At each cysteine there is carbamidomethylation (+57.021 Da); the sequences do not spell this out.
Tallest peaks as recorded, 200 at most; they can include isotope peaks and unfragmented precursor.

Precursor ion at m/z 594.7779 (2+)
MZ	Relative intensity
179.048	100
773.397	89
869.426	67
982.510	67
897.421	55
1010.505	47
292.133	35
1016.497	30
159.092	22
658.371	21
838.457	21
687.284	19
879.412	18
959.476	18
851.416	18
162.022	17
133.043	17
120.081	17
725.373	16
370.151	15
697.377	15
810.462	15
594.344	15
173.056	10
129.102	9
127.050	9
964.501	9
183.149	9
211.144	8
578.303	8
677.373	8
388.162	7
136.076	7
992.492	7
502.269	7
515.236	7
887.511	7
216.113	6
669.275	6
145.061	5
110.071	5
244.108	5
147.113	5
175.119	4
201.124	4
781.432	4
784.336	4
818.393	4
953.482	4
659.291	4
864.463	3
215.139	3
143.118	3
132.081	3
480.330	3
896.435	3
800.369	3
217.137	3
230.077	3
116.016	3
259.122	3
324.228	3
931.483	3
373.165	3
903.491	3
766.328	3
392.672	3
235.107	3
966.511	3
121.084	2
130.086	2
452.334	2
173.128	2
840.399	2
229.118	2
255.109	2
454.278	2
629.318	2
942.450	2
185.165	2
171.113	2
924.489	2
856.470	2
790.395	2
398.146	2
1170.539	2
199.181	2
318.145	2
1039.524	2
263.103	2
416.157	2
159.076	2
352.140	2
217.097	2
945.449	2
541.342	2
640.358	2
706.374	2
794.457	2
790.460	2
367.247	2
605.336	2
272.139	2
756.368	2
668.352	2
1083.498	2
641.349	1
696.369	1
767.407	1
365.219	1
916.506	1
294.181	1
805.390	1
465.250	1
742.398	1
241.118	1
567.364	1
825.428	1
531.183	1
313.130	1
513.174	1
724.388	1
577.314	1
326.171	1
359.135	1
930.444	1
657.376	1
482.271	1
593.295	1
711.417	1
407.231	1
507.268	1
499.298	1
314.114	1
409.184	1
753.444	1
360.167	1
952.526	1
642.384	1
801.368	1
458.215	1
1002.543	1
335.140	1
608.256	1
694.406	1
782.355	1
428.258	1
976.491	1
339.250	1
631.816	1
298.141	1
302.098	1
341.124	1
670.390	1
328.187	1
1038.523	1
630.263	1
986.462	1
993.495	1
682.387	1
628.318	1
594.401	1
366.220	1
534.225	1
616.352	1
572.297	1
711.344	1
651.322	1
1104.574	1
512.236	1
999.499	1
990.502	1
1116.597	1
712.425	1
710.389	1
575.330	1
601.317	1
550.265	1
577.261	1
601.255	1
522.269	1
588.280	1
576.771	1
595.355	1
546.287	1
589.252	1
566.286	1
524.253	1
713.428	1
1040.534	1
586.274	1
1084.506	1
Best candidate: GDGWDRPILC
Estimated confidence: almost certain
Chemical formula: C51H77N15O16S
Calculated mass: 1187.5393 Da
Precursor error: +1.6 ppm
Matched intensity: 64%
Bond coverage: 8 of 9
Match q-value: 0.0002
Observed mass: 1187.541 Da
Cleavage: one end was not made by the enzyme
Residues whose order the peaks leave open: G1-D2
Labelled peaks:
* 179.05 = y1
* 292.13 = y2
* 502.27 = y4
* 658.37 = y5
* 773.40 = y6
* 959.48 = y7
* 1016.50 = y8
* 173.06 = b2
* 230.08 = b3
* 416.16 = b4
* 531.18 = b5
* 687.28 = b6
* 784.34 = b7
* 392.67 = b7 2+
* 897.42 = b8
* 1010.51 = b9
* 641.35 = y5-NH3
* 756.37 = y6-NH3
* 942.45 = y7-NH3
* 398.15 = b4-H2O
* 513.17 = b5-H2O
* 669.28 = b6-H2O
* 335.14 = b6-H2O 2+
* 766.33 = b7-H2O
* 879.41 = b8-H2O
* 992.49 = b9-H2O
* 145.06 = a2
* 388.16 = a4
* 659.29 = a6
* 869.43 = a8
* 982.51 = a9
* 183.15 = int PI-CO
* 211.14 = int PI
* 216.11 = int GW-CO
* 244.11 = int GW
* 324.23 = int PIL
* 359.14 = int DGW
* 367.25 = int RPI
* 458.22 = int WDR
* 480.33 = int RPIL
* 482.27 = int DRPI
* 515.24 = int GWDR
* 133.04 = C(cam) immonium
* 159.09 = W immonium
* 993.50 = b9-H2O iso1

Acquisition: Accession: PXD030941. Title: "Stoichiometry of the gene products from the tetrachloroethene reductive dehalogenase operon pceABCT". Protease used: trypsin. Instrument: Orbitrap Exploris 480.